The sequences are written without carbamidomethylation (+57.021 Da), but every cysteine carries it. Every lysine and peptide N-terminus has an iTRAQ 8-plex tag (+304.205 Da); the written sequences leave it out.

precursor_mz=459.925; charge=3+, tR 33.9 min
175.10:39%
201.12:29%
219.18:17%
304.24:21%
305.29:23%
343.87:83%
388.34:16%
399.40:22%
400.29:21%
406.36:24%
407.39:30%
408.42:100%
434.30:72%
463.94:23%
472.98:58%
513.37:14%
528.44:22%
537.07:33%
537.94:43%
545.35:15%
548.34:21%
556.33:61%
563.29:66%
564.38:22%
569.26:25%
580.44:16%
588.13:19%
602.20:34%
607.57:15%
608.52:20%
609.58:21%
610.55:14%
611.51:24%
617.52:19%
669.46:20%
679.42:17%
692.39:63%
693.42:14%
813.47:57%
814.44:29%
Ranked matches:
  EEELLRER (moderate, 80%)
  EEEIIRER (very weak, 20%)
Leucine and isoleucine cannot be told apart here.
Peaks accounted for (best match): y1+ at 175.10, y2+ at 304.24, y5++ at 343.87, y6-H2O++ at 399.40, a1+ at 406.36, y6++ at 408.42, b1+ at 434.30, y7-H2O++ at 463.94, y7++ at 472.98, b6++ at 537.94, b2-H2O+ at 545.35, b2+ at 563.29, b2+ isotope at 564.38, b7++ at 602.20, b3+ at 692.39, b3+ isotope at 693.42

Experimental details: Sample from Rattus rattus. Experimental condition: material: INS-1E insulinoma cells; strain: INS-1E. The peptides result from digestion with trypsin. Precursors were fragmented using CID; instrument: LTQ Orbitrap Velos. The fragment scans are low resolution (about ±0.5 m/z).